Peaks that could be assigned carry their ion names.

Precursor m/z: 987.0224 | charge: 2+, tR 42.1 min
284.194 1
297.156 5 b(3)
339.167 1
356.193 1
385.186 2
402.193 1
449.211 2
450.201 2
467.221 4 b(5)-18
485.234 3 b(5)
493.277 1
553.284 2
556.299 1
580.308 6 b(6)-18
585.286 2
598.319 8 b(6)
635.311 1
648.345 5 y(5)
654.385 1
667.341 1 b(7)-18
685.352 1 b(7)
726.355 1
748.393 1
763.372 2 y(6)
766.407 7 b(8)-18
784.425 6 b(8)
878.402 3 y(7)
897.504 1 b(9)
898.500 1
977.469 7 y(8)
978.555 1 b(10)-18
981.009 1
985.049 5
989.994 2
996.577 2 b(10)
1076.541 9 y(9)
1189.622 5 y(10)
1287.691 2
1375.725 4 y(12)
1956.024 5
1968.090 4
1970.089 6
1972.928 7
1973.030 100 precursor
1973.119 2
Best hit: PQASTISVLVVDDQLTMR
Posterior probability: 0.99
Molecular formula: C84H145N23O29S
Monoisotopic mass: 1972.0299 Da
Intensity explained: 75%
Cleavages seen: 10 of 17
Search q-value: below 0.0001
From protein: Chemotaxis receiver domain protein cheYII (CCNA_00446, A0A0H3C4P3)
Protein positions: 2-19
Measured neutral mass: 1972.030 Da
Order not shown by the fragments: P1-A3, S4-T5, Q14-R18

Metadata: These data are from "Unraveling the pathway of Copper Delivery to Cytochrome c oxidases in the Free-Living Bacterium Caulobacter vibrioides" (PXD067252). Sample species: Caulobacter vibrioides NA1000. Sample details: strain: NA1000; material: whole cells. Enzymatic digestion was performed using trypsin. Which instrument? timsTOF Pro.